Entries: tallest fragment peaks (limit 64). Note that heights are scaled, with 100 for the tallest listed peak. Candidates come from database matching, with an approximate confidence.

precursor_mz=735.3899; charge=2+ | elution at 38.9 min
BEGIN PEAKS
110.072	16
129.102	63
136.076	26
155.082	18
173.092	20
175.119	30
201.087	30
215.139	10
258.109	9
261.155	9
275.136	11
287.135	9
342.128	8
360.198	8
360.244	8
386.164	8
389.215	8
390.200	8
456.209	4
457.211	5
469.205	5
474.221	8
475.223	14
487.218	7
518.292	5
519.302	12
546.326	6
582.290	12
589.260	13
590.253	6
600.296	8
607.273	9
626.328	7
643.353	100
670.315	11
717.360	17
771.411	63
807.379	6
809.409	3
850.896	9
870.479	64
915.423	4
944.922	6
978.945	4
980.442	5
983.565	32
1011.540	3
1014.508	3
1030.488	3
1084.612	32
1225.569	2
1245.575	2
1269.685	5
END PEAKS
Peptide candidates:
1. AEGQTLVQPSVANR | near certain
PTMs: none
Precursor mass error: +1.3 ppm
Bond coverage: 9 of 13
Source protein: Plakophilin-4 (Pkp4, Q68FH0)
Observed mass: 1468.765 Da
Stretches of unproven order: A1-E2, P9-V11, A12-N13
Fragment ions: a2 (173.092); y1 (175.119); b2 (201.087); int TL (215.139); b3 (258.109); int GQT (287.135); y3 (360.198); b4 (386.164); b5-H2O (469.205); b5 (487.218); b6-H2O (582.290); b6 (600.296); y6-NH3 (626.328); y6 (643.353); y7 (771.411); b8-H2O (809.409); y8 (870.479); y9 (983.565); y10 (1084.612); y12 (1269.685)

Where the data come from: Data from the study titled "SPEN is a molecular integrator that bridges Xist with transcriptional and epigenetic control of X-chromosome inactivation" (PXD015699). The sample was prepared from Mus musculus. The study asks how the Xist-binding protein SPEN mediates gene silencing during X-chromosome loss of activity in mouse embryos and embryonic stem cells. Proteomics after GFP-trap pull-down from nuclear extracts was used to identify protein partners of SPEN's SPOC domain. Recorded for this sample: material: nuclear extract; extract: GFP-trap immunoprecipitate. Digestion of the proteins employed trypsin. Instrument and fragmentation method: Q Exactive HF-X, HCD.